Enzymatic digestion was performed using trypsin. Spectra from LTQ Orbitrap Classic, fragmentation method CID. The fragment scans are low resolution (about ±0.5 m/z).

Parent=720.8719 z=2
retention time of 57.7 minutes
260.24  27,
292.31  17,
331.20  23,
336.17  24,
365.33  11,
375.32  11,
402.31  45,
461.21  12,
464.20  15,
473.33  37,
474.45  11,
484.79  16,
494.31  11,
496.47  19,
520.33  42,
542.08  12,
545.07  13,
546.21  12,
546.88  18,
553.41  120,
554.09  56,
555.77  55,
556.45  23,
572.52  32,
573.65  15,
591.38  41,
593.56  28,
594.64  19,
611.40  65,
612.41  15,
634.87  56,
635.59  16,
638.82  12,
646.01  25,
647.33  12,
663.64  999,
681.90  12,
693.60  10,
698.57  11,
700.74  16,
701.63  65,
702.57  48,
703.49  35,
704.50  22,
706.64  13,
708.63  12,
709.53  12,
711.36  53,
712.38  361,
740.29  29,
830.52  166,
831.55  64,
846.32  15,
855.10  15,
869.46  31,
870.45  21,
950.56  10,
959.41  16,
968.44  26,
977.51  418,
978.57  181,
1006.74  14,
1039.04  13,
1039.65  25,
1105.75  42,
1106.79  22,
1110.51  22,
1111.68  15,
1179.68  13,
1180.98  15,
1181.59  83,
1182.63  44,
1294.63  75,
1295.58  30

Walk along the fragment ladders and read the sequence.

Charge 2+ and m/z 720.8719 put the neutral mass of the precursor at 1439.729 Da.

y ladder from the C-terminus, baseline water + proton = 19.018:
y2 260.24: +241.22 = a gap, perhaps K/Q + L/I
y3 331.20: +70.96 = A
y4 402.31: +71.11 = A
y5 473.33: +71.02 = A
y6 572.52: +99.19 = V
y7 701.63: +129.11 = E
y8 830.52: +128.89 = E
y9 977.51: +146.99 = F
y10 1105.75: +128.24 = K/Q
Delta mass, final y ion to intact peptide (MH+): 334.99 = an open gap

Start at 1.007 (a proton) and follow the b series from the N-terminus:
b(n) 336.17: +335.16 = an open gap
b(n) 611.40: +275.23 = a gap, perhaps F + K/Q, or K/Q + M(+15.99)
b(n) 740.29: +128.89 = E
b(n) 869.46: +129.17 = E
b(n) 968.44: +98.98 = V
b(n) 1039.65: +71.21 = A
b(n) 1110.51: +70.86 = A
b(n) 1181.59: +71.08 = A
b(n) 1294.63: +113.04 = L/I
Spacing between the final b ion and MH+ minus water: 128.10 = K/Q

Sequence with mass gaps: [335.16](K/Q)FEEVAAAL(K/Q). Mass does not tell L from I, so L stands for either.

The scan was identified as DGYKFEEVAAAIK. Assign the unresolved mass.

DGY weighs 335.112, for the gap of 335.16.
Its calculated mass is 1439.730 Da, and the precursor gives 1439.729.

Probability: 0.99
Peak identities: 260.24 y2; 331.20 y3; 336.17 b3; 402.31 y4; 473.33 y5; 474.45 y5 13C; 553.41 y10(2+); 572.52 y6; 573.65 y6 13C; 611.40 b5; 612.41 b5 13C; 634.87 y11(2+); 663.64 y12(2+); 701.63 y7; 740.29 b6; 830.52 y8; 831.55 y8 13C; 869.46 b7; 870.45 b7 13C; 968.44 b8; 977.51 y9; 978.57 y9 13C; 1039.65 b9; 1105.75 y10; 1106.79 y10 13C; 1110.51 b10; 1111.68 b10 13C; 1181.59 b11; 1182.63 b11 13C; 1294.63 b12; 1295.58 b12 13C